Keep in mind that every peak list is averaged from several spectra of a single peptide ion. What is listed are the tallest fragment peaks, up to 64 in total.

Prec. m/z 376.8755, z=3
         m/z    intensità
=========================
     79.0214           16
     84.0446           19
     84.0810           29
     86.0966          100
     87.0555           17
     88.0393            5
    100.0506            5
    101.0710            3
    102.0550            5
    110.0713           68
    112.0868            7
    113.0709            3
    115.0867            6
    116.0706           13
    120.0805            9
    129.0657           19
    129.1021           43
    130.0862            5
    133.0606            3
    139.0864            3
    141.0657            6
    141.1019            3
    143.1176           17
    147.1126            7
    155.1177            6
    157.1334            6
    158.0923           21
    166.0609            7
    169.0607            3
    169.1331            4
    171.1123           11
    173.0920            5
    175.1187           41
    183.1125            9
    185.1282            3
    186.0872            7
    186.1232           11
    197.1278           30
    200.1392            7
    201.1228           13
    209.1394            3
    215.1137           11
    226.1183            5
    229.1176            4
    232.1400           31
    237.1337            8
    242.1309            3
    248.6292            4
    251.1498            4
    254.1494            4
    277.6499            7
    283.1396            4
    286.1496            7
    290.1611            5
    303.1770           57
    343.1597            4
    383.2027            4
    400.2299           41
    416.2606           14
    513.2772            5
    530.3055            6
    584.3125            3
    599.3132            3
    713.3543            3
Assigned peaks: 175.1187 is y1 +R | 232.1400 is y2 +G | 303.1770 is y3 +A | 416.2606 is y4 +I | 530.3055 is y5 +N | 186.1232 is b2 +GK | 599.3132 is b6 | 713.3543 is b7 +N | 158.0923 is y1-NH3 | 215.1137 is y2-NH3 | 286.1496 is y3-NH3 | 513.2772 is y5-NH3 | 584.3125 is y6-NH3 | 283.1396 is b3-H2O | 343.1597 is internal-N[Deamidated]LN | 84.0810 is Imm-K-NH3 | 86.0966 is Imm-L/I | 87.0555 is Imm-N | 112.0868 is Imm-R-NH3
Candidate sequences:
  GKN[Deamidated]LNANIAGR [0.55]
  GKNLN[Deamidated]ANIAGR [0.45]

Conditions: Biological source: Escherichia coli. Peptides were fragmented with HCD.